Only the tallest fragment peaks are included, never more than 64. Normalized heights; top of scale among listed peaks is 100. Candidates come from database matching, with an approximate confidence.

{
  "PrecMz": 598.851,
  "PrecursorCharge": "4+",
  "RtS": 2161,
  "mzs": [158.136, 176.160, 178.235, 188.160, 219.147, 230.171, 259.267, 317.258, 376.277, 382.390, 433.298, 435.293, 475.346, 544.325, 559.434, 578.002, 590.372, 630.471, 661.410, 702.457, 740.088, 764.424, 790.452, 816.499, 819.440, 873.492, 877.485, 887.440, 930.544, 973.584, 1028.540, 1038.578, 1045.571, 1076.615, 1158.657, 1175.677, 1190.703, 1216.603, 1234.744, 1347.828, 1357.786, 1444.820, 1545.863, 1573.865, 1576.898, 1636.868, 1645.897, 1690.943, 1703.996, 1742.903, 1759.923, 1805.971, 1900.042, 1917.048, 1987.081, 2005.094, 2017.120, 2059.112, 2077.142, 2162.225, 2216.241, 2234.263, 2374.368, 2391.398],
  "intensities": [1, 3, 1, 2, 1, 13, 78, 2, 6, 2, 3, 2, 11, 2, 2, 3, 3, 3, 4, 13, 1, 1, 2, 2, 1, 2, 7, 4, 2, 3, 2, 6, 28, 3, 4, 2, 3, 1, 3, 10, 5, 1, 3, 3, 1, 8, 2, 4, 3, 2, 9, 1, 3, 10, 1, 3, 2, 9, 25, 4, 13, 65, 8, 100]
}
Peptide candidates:
1. (+229.16)-K(+229.16)DNNDIK(+229.16)SEADVK(+229.16) | 99%
Share of listed intensity explained: 24%; Cleavages seen: 12 of 12; Neutral mass: 2391.375 Da
Assignments: 230.171 = whole tag, 376.277 = y1, 475.346 = y2, 559.434 = a1, 578.002 = b9^3, 590.372 = y3, 661.410 = y4, 702.457 = b2, 790.452 = y5, 816.499 = b3, 877.485 = y6, 930.544 = b4, 1028.540 = b5-17, 1045.571 = b5, 1158.657 = b6, 1234.744 = y7, 1347.828 = y8, 1576.898 = y10, 1690.943 = y11, 1805.971 = y12, 1900.042 = b11-18, 2017.120 = b12

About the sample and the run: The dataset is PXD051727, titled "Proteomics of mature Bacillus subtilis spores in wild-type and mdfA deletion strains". This sample is of Bacillus subtilis PY79 origin. Conditions of this sample: strain: PY79; material: mature spores; extract: high pH reversed-phase peptide fraction; fraction: 4. The protease used was trypsin. Spectrometer: Orbitrap Fusion.